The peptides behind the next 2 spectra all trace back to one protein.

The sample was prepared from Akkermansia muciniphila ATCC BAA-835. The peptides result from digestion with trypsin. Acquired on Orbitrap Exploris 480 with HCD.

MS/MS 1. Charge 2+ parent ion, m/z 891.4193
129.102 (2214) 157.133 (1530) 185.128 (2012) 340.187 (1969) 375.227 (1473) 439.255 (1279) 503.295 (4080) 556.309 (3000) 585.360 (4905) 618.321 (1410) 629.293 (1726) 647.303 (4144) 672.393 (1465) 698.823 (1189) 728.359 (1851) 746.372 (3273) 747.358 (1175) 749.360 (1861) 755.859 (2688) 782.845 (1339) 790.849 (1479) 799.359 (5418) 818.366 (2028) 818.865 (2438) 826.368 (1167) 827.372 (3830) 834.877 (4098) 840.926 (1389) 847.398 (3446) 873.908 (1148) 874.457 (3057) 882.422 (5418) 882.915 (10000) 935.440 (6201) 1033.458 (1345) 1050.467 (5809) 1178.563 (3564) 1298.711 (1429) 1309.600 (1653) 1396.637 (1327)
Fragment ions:
y(1)-H2O+	129.102
a(2)+	157.133
b(2)+	185.128
y(4)+	503.295
y(5)+	618.321
y(11)++	698.823
y(6)+	749.360
b(13)++	782.845
y(13)-NH3++	790.849
y(13)++	799.359
b(14)++	818.366
b(14)++ 13C	818.865
y(14)-NH3++	826.368
y(14)++	834.877
b(8)+	847.398
precursor-H2O++	882.422
y(7)+	935.440
y(8)+	1050.467
y(9)+	1178.563
y(10)+	1309.600
y(11)+	1396.637
Leading candidate: IASNSMKDWMDREAK
Est. probability: 99%

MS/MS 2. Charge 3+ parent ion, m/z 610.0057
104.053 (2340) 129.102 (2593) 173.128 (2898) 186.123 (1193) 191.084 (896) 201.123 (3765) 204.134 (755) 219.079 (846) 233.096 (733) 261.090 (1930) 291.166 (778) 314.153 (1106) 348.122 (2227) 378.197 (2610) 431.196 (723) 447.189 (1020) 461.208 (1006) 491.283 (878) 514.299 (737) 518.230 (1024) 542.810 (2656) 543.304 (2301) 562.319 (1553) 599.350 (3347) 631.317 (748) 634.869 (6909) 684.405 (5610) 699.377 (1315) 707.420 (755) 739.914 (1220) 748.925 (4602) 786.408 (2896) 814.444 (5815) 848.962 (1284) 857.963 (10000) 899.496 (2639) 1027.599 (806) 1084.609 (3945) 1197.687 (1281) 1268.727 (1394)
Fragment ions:
M immonium	104.053
y(1)-H2O+	129.102
a(2)+	173.128
y(2)-H2O+	186.123
internal SM-CO	191.084
b(2)+	201.123
y(2)+	204.134
internal SM	219.079
internal ME-CO	233.096
internal ME	261.090
y(3)+	291.166
b(3)-H2O+	314.153
internal SME	348.122
y(4)+	378.197
internal MEVA	431.196
internal SMEV	447.189
b(4)+	461.208
y(5)+	491.283
y(10)++	514.299
y(11)++	542.810
y(6)+	562.319
y(12)++	599.350
b(6)+	631.317
y(13)++	634.869
y(14)++	684.405
y(7)+	699.377
y(15)-H2O++	739.914
y(15)++	748.925
y(8)+	786.408
y(16)++	814.444
y(17)-H2O++	848.962
y(17)++	857.963
y(9)+	899.496
y(10)+	1027.599
y(11)+	1084.609
y(12)+	1197.687
y(13)+	1268.727
Leading candidate: ISMEVALGKISHAISSGK
Est. probability: 99%

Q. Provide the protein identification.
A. Uncharacterized protein (Amuc_1910, B2UNK8).

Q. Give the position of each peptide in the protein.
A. IASNSMKDWMDREAK (96-110), ISMEVALGKISHAISSGK (261-278).

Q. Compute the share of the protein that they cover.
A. Covered residues: 33/426 (8%).